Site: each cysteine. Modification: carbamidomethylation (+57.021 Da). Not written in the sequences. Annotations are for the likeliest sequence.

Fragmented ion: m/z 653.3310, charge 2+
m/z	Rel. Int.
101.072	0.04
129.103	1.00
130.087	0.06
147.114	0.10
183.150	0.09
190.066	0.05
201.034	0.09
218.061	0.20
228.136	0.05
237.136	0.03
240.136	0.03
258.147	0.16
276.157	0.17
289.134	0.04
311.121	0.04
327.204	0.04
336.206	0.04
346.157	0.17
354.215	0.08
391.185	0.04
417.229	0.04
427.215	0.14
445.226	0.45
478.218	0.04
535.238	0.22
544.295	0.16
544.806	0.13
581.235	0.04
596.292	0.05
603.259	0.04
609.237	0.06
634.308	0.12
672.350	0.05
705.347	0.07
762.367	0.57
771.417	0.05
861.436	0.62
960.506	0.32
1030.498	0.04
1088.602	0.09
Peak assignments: y1 at 147.114, y2 at 276.157, y3 at 391.185, y4 at 478.218, y5 at 535.238, y6 at 634.308, y7 at 705.347, y8 at 762.367, y9 at 861.436, y10 at 960.506, y11 at 1088.602, y11²⁺ at 544.806, b2 at 218.061, b3 at 346.157, b4 at 445.226, b5 at 544.295, b7 at 672.350, b8 at 771.417, b11 at 1030.498, y1-H2O at 129.103, y1-NH3 at 130.087, y2-H2O at 258.147, b4-H2O at 427.215, a2 at 190.066, a4 at 417.229, internal VGA at 228.136, internal CK at 289.134, internal VVGA at 327.204
Candidates, best first: {"GCKVVGAVGSDEK": 0.99}
Mods: only the fixed ones
Theoretical neutral mass: 1304.6395 Da
Share of listed intensity explained: 89%
Organism: Homo sapiens

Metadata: Organism: Homo sapiens. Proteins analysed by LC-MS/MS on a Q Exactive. Conditions of this sample: method: Q Exactive, LC-MS/MS. The peptides come from proteins digested with trypsin. Fragment ions were generated by HCD.